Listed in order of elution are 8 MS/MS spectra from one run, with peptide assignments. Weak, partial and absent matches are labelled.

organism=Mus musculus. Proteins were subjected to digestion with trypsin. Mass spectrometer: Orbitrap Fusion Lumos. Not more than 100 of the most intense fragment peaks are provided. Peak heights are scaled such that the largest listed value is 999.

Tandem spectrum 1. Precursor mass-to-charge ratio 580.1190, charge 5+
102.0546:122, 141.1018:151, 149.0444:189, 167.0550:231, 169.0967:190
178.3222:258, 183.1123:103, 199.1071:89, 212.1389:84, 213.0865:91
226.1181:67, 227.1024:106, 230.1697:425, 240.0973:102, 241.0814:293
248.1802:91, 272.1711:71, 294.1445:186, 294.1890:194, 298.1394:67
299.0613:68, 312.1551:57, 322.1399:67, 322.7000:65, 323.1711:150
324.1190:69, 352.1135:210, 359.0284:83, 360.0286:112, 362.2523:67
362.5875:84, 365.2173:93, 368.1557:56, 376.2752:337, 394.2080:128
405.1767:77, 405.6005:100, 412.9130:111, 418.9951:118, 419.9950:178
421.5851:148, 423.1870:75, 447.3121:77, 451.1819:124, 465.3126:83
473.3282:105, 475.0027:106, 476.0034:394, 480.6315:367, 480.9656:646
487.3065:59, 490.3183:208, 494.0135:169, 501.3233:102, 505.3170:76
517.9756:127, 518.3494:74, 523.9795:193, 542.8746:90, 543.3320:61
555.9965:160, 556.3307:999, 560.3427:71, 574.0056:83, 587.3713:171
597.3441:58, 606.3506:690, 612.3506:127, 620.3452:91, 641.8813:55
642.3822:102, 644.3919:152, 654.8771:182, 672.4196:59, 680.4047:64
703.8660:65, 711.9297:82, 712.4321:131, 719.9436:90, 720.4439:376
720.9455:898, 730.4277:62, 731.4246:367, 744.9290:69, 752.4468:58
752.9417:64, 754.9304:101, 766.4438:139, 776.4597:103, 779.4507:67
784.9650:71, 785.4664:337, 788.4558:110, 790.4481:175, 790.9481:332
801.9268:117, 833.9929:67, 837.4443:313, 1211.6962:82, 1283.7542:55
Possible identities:
* (tmt)-LSAVS(ph)SRPTTPPVAPPQAVSGPNK(tmt) 40%
* (tmt)-LSAVSSRPTT(ph)PPVAPPQAVSGPNK(tmt) 20%
* (tmt)-LSAVSS(ph)RPTTPPVAPPQAVSGPNK(tmt) 15%
* (tmt)-LSAVSSRPT(ph)TPPVAPPQAVSGPNK(tmt) 5%
From protein: Transcription initiation factor TFIID subunit 9B (Taf9b, Q6NZA9)
Marked peaks (first sequence): 376.2752 is y1+, 490.3183 is y2+, 587.3713 is y3+, 294.1890 is y3++, 644.3919 is y4+, 322.7000 is y4++, 731.4246 is y5+, 612.3506 is y10++, 501.3233 is b3+, 703.8660 is b11++, 801.9268 is b13++, 837.4443 is b14++, 1211.6962 is b10-H3PO4+, 606.3506 is b10-H3PO4++, 654.8771 is b11-H3PO4++, 752.9417 is b13-H3PO4++, 788.4558 is b14-H3PO4++, 473.3282 is a3+, 323.1711 is int(PPQ), 365.2173 is int(PPVA), 394.2080 is int(APPQ), 230.1697 is cleaved tag

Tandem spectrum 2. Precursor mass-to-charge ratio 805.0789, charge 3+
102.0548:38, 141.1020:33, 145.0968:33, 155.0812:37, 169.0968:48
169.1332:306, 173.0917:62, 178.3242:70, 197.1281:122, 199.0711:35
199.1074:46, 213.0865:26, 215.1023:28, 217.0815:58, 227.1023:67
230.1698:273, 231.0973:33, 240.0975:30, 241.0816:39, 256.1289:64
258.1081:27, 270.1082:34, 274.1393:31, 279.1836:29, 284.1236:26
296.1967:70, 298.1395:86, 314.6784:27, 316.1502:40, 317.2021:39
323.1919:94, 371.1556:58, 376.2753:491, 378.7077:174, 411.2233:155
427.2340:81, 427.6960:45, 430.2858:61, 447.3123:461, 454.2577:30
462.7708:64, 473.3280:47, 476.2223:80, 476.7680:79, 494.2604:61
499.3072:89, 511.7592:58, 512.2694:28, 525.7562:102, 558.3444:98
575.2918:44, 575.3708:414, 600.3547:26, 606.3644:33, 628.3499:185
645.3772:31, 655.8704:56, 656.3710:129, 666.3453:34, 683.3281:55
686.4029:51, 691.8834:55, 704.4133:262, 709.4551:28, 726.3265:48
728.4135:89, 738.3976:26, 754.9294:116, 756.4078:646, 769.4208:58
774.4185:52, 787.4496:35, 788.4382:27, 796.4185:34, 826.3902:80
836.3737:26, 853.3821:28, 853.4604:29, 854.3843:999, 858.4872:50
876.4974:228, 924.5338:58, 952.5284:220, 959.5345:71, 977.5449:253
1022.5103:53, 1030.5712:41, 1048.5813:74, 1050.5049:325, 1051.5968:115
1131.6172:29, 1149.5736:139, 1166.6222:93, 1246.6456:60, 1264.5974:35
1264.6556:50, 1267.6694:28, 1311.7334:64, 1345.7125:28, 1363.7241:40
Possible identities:
* (tmt)-SLS(ph)EQPVVDTATATEQAK(tmt) 98%
From protein: Negative elongation factor E (Nelfe, P19426)
Marked peaks: 376.2753 is y1+, 447.3123 is y2+, 575.3708 is y3+, 704.4133 is y4+, 876.4974 is y6+, 977.5449 is y7+, 1048.5813 is y8+, 1264.6556 is y10+, 1363.7241 is y11+, 317.2021 is b1+, 430.2858 is b2+, 726.3265 is b4+, 854.3843 is b5+, 1050.5049 is b7+, 1149.5736 is b8+, 1264.5974 is b9+, 558.3444 is y3-NH3+, 686.4029 is y4-H2O+, 787.4496 is y5-H2O+, 788.4382 is y5-NH3+, 858.4872 is y6-H2O+, 959.5345 is y7-H2O+, 1030.5712 is y8-H2O+, 1131.6172 is y9-H2O+, 1246.6456 is y10-H2O+, 1345.7125 is y11-H2O+, 499.3072 is b3-H3PO4+, 628.3499 is b4-H3PO4+, 756.4078 is b5-H3PO4+, 836.3737 is b5-H2O+, 853.4604 is b6-H3PO4+, 952.5284 is b7-H3PO4+, 1051.5968 is b8-H3PO4+, 1166.6222 is b9-H3PO4+, 1267.6694 is b10-H3PO4+, 826.3902 is a5+, 1022.5103 is a7+, 145.0968 is int(TA-CO), 155.0812 is int(TA-H2O), 169.1332 is int(PV-CO), 173.0917 is int(TA), 197.1281 is int(PV), 199.0711 is int(DT-H2O), 213.0865 is int(TE-H2O), 215.1023 is int(VD), 217.0815 is int(DT), 231.0973 is int(TE), 240.0975 is int(EQ-H2O), 256.1289 is int(TAT-H2O), 258.1081 is int(EQ), 274.1393 is int(TAT), 296.1967 is int(PVV), 298.1395 is int(VDT-H2O), 316.1502 is int(VDT), 411.2233 is int(PVVD), 512.2694 is int(PVVDT), 102.0548 is E immonium, 230.1698 is cleaved tag

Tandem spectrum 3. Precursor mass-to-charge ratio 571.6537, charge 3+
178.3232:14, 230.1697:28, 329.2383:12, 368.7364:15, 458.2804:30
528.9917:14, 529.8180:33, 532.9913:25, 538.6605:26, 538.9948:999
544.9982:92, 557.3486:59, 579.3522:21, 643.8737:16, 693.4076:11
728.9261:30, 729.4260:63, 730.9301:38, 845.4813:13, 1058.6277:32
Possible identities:
* (tmt)-VEVPVGS(ph)FK(tmt)GR 90%
From protein: Plectin (Plec, Q9QXS1)
Marked peaks: 368.7364 is y4++, 329.2383 is b1+, 458.2804 is b2+, 557.3486 is b3+, 1058.6277 is y8-H3PO4+, 529.8180 is y8-H3PO4++, 579.3522 is y9-H3PO4++, 643.8737 is y10-H3PO4++, 538.9948 is parent-H3PO4+++, 230.1697 is cleaved tag

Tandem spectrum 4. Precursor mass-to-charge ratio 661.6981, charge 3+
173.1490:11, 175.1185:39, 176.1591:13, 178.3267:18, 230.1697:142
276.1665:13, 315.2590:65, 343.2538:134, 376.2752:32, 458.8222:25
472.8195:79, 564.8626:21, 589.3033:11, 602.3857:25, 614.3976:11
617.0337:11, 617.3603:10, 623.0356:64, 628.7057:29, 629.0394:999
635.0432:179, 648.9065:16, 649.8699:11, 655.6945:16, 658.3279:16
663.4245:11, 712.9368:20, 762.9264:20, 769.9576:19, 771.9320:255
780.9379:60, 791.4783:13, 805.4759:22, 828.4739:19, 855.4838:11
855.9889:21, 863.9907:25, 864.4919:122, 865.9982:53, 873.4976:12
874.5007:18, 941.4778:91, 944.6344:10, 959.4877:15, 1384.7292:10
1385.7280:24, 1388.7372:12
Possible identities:
* (tmt)-LPFK(tmt)PSVS(ph)QNATR 99%
From protein: Cardiomyopathy-associated protein 5 (Cmya5, Q70KF4)
Marked peaks: 175.1185 is y1+, 276.1665 is y2+, 589.3033 is y5+, 343.2538 is b1+, 944.6344 is b4+, 472.8195 is b4++, 564.8626 is b6++, 614.3976 is b7++, 658.3279 is y6-H3PO4+, 941.4778 is y9-H3PO4+, 649.8699 is y10-H3PO4++, 771.9320 is y12-H3PO4++, 648.9065 is b8-H3PO4++, 712.9368 is b9-H3PO4++, 769.9576 is b10-H3PO4++, 805.4759 is b11-H3PO4++, 315.2590 is a1+, 629.0394 is parent-H3PO4+++, 655.6945 is parent-H2O+++, 602.3857 is int(PFK(tmt)), 230.1697 is cleaved tag

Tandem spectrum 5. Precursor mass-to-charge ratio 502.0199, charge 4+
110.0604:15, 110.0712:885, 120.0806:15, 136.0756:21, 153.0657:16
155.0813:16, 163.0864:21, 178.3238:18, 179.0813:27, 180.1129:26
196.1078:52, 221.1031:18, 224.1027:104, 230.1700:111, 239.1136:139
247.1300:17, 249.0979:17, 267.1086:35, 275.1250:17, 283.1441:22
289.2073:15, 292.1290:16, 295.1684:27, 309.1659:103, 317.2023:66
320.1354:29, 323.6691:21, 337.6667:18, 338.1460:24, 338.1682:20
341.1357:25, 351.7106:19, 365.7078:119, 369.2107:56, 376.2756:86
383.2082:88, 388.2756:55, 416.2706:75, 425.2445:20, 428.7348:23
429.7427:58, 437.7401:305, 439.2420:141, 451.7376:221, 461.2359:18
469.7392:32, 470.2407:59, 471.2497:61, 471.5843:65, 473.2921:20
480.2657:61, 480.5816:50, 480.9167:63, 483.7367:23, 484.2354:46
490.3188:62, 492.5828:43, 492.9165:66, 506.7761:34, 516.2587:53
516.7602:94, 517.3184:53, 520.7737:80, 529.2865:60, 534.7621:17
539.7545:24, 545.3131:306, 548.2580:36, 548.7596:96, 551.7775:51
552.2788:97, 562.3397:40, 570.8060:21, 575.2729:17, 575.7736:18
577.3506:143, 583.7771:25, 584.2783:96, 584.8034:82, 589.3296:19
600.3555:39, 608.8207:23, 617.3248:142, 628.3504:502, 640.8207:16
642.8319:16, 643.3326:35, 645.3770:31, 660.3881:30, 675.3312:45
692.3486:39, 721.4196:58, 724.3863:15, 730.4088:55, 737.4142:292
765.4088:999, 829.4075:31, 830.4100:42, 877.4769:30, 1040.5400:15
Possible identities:
* (tmt)-SYHIFYQIM(ox)SNK(tmt) 99%
Marked peaks: 376.2756 is y1+, 490.3188 is y2+, 577.3506 is y3+, 724.3863 is y4+, 317.2023 is b1+, 480.2657 is b2+, 617.3248 is b3+, 309.1659 is b3++, 730.4088 is b4+, 365.7078 is b4++, 877.4769 is b5+, 439.2420 is b5++, 1040.5400 is b6+, 520.7737 is b6++, 584.8034 is b7++, 473.2921 is y2-NH3+, 660.3881 is y4-CH4SO+, 289.2073 is a1+, 589.3296 is a3+, 552.2788 is int(IFYQ), 110.0712 is H immonium, 120.0806 is F immonium, 136.0756 is Y immonium, 230.1700 is cleaved tag

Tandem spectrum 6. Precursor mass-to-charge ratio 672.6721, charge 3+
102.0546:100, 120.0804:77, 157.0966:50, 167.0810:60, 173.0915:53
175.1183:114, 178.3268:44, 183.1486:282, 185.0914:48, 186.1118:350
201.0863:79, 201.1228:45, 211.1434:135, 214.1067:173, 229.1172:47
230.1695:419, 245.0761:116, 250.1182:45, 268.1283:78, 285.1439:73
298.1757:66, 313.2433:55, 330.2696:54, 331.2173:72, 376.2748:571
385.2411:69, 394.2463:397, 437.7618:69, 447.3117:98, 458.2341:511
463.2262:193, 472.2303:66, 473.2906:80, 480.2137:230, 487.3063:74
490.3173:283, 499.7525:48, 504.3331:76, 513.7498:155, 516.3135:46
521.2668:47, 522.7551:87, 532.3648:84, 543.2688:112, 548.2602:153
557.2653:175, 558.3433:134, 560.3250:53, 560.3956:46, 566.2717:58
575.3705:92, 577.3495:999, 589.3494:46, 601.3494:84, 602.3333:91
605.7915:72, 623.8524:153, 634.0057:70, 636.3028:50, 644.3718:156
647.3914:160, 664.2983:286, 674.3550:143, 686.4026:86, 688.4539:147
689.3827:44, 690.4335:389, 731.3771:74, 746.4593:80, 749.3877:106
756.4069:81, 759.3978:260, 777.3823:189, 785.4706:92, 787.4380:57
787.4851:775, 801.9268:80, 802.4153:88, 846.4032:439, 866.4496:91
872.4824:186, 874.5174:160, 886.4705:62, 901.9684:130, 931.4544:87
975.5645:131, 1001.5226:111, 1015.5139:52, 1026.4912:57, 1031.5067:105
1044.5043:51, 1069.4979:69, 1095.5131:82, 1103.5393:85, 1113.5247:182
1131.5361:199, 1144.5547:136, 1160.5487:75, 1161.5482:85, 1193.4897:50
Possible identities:
* (tmt)-TC(mmts)PSLS(ph)PTSPLSNK(tmt) 99%
From protein: E3 SUMO-protein ligase PIAS1 (Pias1, O88907)
Marked peaks: 376.2748 is y1+, 490.3173 is y2+, 577.3495 is y3+, 690.4335 is y4+, 787.4851 is y5+, 394.2463 is y5++, 874.5174 is y6+, 437.7618 is y6++, 975.5645 is y7+, 331.2173 is b1+, 480.2137 is b2+, 664.2983 is b4+, 777.3823 is b5+, 473.2906 is y2-NH3+, 560.3250 is y3-NH3+, 385.2411 is y5-H2O++, 846.4032 is b6-H3PO4+, 1044.5043 is b8-H3PO4+, 1131.5361 is b9-H3PO4+, 636.3028 is a4+, 749.3877 is a5+, 298.1757 is int(PSL), 230.1695 is cleaved tag

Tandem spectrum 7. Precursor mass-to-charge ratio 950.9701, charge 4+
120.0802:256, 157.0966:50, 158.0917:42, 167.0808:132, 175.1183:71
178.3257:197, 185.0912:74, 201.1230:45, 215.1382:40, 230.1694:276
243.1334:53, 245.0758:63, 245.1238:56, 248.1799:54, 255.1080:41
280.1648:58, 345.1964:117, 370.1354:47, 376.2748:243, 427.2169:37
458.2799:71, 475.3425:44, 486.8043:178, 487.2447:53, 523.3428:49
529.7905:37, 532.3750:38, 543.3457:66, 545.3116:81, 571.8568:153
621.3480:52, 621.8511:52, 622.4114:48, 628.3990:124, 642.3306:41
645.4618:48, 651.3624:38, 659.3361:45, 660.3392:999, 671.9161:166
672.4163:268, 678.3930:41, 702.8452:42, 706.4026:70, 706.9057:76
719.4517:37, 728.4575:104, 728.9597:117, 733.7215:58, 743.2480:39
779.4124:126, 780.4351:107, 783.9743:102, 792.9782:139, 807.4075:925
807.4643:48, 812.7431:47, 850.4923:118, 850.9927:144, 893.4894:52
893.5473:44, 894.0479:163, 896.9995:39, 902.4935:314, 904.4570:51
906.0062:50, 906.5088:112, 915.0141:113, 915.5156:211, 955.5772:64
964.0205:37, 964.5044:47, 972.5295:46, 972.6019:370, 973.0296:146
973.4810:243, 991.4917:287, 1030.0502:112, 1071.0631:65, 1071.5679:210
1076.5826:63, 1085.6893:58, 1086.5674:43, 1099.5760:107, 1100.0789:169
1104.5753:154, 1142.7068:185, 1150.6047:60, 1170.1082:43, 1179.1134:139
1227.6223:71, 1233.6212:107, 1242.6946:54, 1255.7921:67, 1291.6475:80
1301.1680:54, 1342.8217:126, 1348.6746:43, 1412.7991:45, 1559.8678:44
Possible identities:
* (tmt)-DLSDFPSLENGTGT(ph)NDEDELSLGLPTELK(tmt)R 95%
From protein: Reticulophagy regulator 1 (Retreg1, Q8VE91)
Marked peaks: 175.1183 is y1+, 532.3750 is y2+, 645.4618 is y3+, 972.6019 is y6+, 486.8043 is y6++, 1085.6893 is y7+, 543.3457 is y7++, 1142.7068 is y8+, 571.8568 is y8++, 1255.7921 is y9+, 628.3990 is y9++, 1342.8217 is y10+, 671.9161 is y10++, 728.4575 is y11++, 792.9782 is y12++, 850.4923 is y13++, 915.0141 is y14++, 972.5295 is y15++, 345.1964 is b1+, 458.2799 is b2+, 545.3116 is b3+, 660.3392 is b4+, 807.4075 is b5+, 904.4570 is b6+, 991.4917 is b7+, 1104.5753 is b8+, 1233.6212 is b9+, 158.0917 is y1-NH3+, 955.5772 is y6-NH3+, 719.4517 is y11-H2O++, 783.9743 is y12-H2O++, 906.0062 is y14-H2O++, 964.0205 is y15-NH3++, 1071.0631 is y17-H3PO4++, 1099.5760 is y18-H3PO4++, 642.3306 is b4-H2O+, 973.4810 is b7-H2O+, 1086.5674 is b8-H2O+, 779.4124 is a5+, 1076.5826 is a8+, 157.0966 is int(PS-CO), 167.0808 is int(PS-H2O), 185.0912 is int(PS), 201.1230 is int(LS), 215.1382 is int(LE-CO), 243.1334 is int(LE), 245.0758 is int(DE), 427.2169 is int(PSLE), 120.0802 is F immonium, 230.1694 is cleaved tag, 672.4163 is y10++ isotope, 728.9597 is y11++ isotope, 850.9927 is y13++ isotope, 915.5156 is y14++ isotope, 1100.0789 is y18-H3PO4++ isotope

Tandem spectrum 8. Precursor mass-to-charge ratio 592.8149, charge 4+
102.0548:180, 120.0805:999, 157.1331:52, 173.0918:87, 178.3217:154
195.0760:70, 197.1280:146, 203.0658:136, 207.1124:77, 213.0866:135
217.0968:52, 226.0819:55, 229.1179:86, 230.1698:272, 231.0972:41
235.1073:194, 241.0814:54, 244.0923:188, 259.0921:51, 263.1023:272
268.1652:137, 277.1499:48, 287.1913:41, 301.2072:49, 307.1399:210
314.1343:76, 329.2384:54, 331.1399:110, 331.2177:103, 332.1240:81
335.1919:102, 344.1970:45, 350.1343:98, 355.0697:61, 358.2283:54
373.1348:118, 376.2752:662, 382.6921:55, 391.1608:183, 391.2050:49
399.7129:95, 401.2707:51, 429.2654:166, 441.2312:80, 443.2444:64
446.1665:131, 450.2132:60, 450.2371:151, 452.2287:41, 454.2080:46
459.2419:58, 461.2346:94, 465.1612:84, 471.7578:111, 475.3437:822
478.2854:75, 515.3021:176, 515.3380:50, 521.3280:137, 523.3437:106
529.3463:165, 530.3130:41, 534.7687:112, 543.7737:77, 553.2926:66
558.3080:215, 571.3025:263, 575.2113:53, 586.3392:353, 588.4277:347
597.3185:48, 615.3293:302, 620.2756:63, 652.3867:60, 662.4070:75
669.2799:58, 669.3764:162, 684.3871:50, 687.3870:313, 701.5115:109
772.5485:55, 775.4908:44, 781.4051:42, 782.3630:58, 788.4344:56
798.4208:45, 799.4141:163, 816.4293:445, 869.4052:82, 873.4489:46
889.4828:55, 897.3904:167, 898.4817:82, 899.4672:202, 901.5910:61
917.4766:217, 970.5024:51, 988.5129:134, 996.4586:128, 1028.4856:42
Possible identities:
* (tmt)-GSS(ph)QLDVNEEVEALIVK(tmt) 55%
* (tmt)-GS(ph)SQLDVNEEVEALIVK(tmt) 45%
From protein: Multidrug resistance-associated protein 1 (Abcc1, O35379)
Marked peaks (first sequence): 376.2752 is y1+, 475.3437 is y2+, 588.4277 is y3+, 701.5115 is y4+, 772.5485 is y5+, 901.5910 is y6+, 287.1913 is b1+, 669.2799 is b4+, 782.3630 is b5+, 897.3904 is b6+, 996.4586 is b7+, 443.2444 is b3-H3PO4+, 571.3025 is b4-H3PO4+, 684.3871 is b5-H3PO4+, 799.4141 is b6-H3PO4+, 898.4817 is b7-H3PO4+, 373.1348 is int(NEE), 102.0548 is E immonium, 230.1698 is cleaved tag